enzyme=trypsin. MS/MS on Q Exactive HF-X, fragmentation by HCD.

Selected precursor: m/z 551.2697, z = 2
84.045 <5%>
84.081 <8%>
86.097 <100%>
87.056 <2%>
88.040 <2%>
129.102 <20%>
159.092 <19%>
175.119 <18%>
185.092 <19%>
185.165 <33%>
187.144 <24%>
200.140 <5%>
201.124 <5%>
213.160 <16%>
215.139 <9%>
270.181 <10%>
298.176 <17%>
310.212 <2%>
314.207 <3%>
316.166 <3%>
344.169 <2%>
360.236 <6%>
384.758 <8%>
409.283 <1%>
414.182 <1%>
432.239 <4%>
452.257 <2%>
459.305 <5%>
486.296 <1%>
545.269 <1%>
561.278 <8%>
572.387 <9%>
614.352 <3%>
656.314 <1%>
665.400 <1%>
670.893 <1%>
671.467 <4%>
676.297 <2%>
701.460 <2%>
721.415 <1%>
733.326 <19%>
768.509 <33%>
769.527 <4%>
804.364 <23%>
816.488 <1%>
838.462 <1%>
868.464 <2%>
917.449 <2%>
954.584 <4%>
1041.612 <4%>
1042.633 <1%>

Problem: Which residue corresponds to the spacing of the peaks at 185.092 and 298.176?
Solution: The peaks are 113.084 apart, matching leucine or isoleucine (L/I) with residue mass 113.084.

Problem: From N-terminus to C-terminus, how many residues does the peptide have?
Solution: 10 residues in total.

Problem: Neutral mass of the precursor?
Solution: Taking the proton mass 1.00728 off the m/z and then multiplying by 2 gives 1100.525 Da.

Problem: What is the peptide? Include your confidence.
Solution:
- [Acetyl]-AALAGDEAWR (confident)

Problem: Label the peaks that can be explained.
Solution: 86.097 [imm L/I]; 804.364 [y7]; 159.092 [imm W]; 185.092 [b2]; 733.326 [y6]; 175.119 [y1]; 298.176 [b3]; 270.181 [a3]; 561.278 [y4]; 84.045 [imm E-H2O]; 432.239 [y3]; 344.169 [y2-NH3]; 88.040 [imm D]; 917.449 [y8]
Probable co-eluting peptide: VLTLGESWPVLVGKR, charge 3, m/z 551.99; its peaks: 213.160 [b2]; 314.207 [b3]; 360.236 [y3]; 459.305 [y4]; 572.387 [y5]; 768.509 [y7]; 954.584 [y8]